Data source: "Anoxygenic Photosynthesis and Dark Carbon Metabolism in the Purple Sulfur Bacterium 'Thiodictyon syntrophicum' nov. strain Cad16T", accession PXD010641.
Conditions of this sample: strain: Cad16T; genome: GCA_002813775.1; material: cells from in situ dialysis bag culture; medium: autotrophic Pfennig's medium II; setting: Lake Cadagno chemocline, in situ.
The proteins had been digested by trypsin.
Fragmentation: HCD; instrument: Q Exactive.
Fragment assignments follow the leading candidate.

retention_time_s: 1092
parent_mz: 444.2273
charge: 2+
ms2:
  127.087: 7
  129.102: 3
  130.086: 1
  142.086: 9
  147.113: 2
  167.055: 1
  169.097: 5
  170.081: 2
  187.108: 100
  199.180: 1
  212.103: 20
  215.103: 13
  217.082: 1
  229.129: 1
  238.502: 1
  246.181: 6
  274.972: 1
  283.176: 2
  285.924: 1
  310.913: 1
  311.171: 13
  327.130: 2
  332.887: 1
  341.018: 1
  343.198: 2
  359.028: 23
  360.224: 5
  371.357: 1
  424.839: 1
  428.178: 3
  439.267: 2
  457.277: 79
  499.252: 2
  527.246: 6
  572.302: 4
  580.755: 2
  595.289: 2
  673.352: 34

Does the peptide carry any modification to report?
Modifications to report: none.

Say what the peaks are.
129.10 is y1-H2O; 130.09 is y1-NH3; 147.11 is y1; 187.11 is a2; 212.10 is internal PN; 215.10 is b2; 217.08 is internal TD; 246.18 is y2; 311.17 is internal PNV; 327.13 is internal DPN; 343.20 is y3-NH3; 360.22 is y3; 428.18 is internal TDPN; 439.27 is y4-H2O; 457.28 is y4; 572.30 is y5; 673.35 is y6

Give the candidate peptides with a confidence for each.
DVTDPNVK
Confidence in the match: very strong, 99%

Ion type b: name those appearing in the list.
b2.